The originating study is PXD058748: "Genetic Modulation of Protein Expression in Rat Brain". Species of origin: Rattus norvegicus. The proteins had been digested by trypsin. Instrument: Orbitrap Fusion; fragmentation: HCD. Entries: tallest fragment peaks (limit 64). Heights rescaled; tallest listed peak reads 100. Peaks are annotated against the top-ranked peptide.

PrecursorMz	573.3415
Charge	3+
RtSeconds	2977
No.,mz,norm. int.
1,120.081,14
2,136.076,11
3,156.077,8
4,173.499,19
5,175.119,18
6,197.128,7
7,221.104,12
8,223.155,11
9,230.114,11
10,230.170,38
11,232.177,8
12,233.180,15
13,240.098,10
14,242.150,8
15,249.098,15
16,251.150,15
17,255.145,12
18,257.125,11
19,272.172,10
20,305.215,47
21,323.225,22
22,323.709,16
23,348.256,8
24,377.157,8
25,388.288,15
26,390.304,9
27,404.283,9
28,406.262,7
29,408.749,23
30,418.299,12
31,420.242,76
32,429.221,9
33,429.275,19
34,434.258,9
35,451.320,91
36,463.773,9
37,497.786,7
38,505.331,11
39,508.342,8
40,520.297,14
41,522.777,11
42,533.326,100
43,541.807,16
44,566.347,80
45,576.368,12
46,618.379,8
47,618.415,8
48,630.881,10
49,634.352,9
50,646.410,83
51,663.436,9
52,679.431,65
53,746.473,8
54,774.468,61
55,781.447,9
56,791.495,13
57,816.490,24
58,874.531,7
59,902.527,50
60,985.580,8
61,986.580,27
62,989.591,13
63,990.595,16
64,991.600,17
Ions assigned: 451.320 [y1 +K[TMTpro]], 566.347 [y2 +D], 679.431 [y3 +L], 816.490 [y4 +H], 408.749 [y4++], 420.242 [b1 +[TMTpro]-D], 533.326 [b2 +I], 646.410 [b3 +L], 774.468 [b4 +Q], 902.527 [b5 +Q], 520.297 [b6++ +H], 634.352 [b8++ +LD], 463.773 [y5-H2O++], 505.331 [a2], 618.415 [a3], 746.473 [a4], 874.531 [a5], 223.155 [internal HL-CO], 242.150 [internal LQ], 251.150 [internal HL], 257.125 [internal QQ], 305.215 [intact tag]
Call: [TMTpro]-DILQQHLDK[TMTpro] [99%]
PTMs: a TMTpro tag on the N-terminus and a TMTpro tag on K9; Precursor mass error: +0.4 ppm; Intensity explained: 60%; Bonds covered: 8 of 8